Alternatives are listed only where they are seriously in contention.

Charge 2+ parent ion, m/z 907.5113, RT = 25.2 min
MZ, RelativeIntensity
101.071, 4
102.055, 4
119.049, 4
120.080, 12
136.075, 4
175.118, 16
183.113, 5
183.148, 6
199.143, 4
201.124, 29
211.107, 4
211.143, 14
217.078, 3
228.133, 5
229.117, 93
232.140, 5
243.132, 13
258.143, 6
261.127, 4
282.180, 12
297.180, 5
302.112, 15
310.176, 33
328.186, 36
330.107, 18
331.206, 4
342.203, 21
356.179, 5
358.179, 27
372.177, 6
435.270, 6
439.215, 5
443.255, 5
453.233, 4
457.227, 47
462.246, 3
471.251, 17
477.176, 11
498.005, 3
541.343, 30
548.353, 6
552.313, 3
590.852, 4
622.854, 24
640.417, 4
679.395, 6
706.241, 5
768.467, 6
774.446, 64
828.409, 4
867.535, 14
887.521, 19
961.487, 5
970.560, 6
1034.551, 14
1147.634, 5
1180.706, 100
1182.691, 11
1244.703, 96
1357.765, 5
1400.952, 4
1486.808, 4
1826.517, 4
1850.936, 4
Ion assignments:
- a1, 102.055
- F immonium, 120.080
- y1, 175.118
- int(LP-CO), 183.148
- int(VV), 199.143
- a2, 201.124
- b2-H2O, 211.107
- int(LP), 211.143
- b2, 229.117
- int(EL), 243.132
- int(LM(+15.99)), 261.127
- b3-H2O, 310.176
- b3, 328.186
- int(VEL), 342.203
- int(PLM(+15.99)), 358.179
- y3, 435.270
- b4-H2O, 439.215
- b4, 457.227
- y4, 548.353
- y10-CH4SO^2+, 590.852
- y10^2+, 622.854
- y11^2+, 679.395
- y6, 774.446
- y7, 887.521
- y8-CH4SO, 970.560
- y9, 1147.634
- y10-CH4SO, 1180.706
- y10, 1244.703
- y12, 1486.808
Ranking:
1. EVVELPLM(+15.99)IPELFIR (prob. 0.99)
Mods: oxidation on M8 | Monoisotopic mass: 1813.0059 Da | Mass error: +1.2 ppm | Intensity explained: 73% | Bond coverage: 10 of 14 | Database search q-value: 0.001 | Source protein: 26S proteasome regulatory subunit 10B (psmC6, Q54PJ1) | Location: 151-165 | Order not fixed by the main ion series: E1-V2, L7-M8, P10-E11, F13-I14

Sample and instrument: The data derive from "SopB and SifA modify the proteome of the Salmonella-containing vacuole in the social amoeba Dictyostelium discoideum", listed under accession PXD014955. Species listed for the study: Dictyostelium discoideum and Salmonella enterica subsp. enterica serovar Typhimurium str. 14028S. The sample was digested using trypsin. Instrument and fragmentation method: Q Exactive, HCD.